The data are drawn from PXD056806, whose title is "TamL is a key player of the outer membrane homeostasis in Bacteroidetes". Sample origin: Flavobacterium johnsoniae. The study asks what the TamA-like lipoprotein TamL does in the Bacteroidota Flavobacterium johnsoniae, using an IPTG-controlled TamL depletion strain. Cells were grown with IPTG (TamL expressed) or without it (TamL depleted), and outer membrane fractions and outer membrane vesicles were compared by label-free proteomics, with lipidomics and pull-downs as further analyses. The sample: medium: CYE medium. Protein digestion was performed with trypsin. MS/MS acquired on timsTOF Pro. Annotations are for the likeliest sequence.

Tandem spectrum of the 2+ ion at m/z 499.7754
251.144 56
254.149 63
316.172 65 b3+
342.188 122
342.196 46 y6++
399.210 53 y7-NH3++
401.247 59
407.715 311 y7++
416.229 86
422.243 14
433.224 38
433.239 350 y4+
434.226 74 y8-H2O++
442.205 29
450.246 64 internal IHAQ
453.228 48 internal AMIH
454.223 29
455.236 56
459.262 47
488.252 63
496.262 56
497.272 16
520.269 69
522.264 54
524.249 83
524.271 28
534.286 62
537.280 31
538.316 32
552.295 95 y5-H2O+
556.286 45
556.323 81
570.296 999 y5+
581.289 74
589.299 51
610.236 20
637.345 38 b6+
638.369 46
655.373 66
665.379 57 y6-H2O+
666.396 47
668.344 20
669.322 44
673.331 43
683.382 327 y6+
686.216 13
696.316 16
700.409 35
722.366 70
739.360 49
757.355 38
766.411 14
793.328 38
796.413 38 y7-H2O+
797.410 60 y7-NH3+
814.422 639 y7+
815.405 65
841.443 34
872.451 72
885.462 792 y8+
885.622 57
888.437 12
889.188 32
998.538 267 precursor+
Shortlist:
1. IAMIHAQSK [0.99]
Modifications: none
Molecular formula: C43H75N13O12S
Calculated monoisotopic mass: 997.5379 Da
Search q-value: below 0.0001
Neutral mass: 997.536 Da
Stretches of unproven order: Q7-K9